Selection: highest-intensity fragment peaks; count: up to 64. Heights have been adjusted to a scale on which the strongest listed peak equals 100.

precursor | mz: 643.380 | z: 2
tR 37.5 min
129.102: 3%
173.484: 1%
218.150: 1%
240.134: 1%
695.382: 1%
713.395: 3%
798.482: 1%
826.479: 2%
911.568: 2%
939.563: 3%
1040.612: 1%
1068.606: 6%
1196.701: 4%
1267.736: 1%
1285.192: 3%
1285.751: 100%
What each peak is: 218.150 y2; 713.395 b6; 826.479 b7; 939.563 b8; 1068.606 b9; 1196.701 b10; 695.382 b6-H2O; 798.482 a7; 911.568 a8; 1040.612 a9; 1285.751 precursor
Best match: RLGEKEILEKA
ID confidence: confident
Lower-ranked matches: none found
Modifications: none
Chemical formula: C56H100N16O18
Calculated mass: 1284.7402 Da
Share of listed intensity explained: 92%
Bond coverage: 5 of 10
From protein: Actin-histidine N-methyltransferase (SETD3, Q86TU7)
Residues: 468-478
Taxon: Homo sapiens

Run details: The sample material stems from Homo sapiens. Conditions of this sample: run type: fraction series; strain: SK-N-MC expressing HLA-A*02:01; material: cells; health: Ewing sarcoma; treatment: untreated; extract: HLA class I peptides (bb7.2 immunoprecipitation); fraction: 6. The analysis was done without digesting the sample with a protease. MS/MS acquired on Orbitrap Fusion.